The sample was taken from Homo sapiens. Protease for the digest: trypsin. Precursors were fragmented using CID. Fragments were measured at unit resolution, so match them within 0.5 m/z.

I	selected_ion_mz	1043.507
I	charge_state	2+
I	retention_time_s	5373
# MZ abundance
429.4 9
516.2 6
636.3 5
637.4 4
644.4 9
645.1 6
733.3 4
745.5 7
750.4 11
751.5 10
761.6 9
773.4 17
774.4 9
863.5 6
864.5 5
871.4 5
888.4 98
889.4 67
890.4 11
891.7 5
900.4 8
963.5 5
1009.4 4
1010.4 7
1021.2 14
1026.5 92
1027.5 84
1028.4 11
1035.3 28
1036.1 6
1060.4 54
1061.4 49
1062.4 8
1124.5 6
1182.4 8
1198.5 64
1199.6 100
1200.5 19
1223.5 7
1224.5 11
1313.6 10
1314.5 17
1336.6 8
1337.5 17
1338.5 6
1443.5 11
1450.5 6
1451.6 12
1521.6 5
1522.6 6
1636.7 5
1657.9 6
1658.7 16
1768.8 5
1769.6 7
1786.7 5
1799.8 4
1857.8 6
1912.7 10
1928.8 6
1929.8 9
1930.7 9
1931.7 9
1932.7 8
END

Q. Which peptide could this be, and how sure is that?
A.
1) (tmt)-AQSQEDGDYINANYIR (confident, 99%)

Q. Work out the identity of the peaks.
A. 636.3 is y5; 750.4 is y6; 863.5 is y7; 1026.5 is y8; 1198.5 is y10; 1313.6 is y11; 429.4 is b2; 516.2 is b3; 644.4 is b4; 773.4 is b5; 888.4 is b6; 1060.4 is b8; 1223.5 is b9; 1336.6 is b10; 1450.5 is b11; 1521.6 is b12; 733.3 is y6-NH3; 1009.4 is y8-NH3; 1124.5 is y9-NH3; 1768.8 is y15-NH3; 871.4 is b6-NH3; 745.5 is a5; 1035.3 is prec-NH3²⁺; 774.4 is b5 isotope; 889.4 is b6 isotope

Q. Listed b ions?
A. b2, b3, b4, b5, b6, b8, b9, b10, b11 and b12.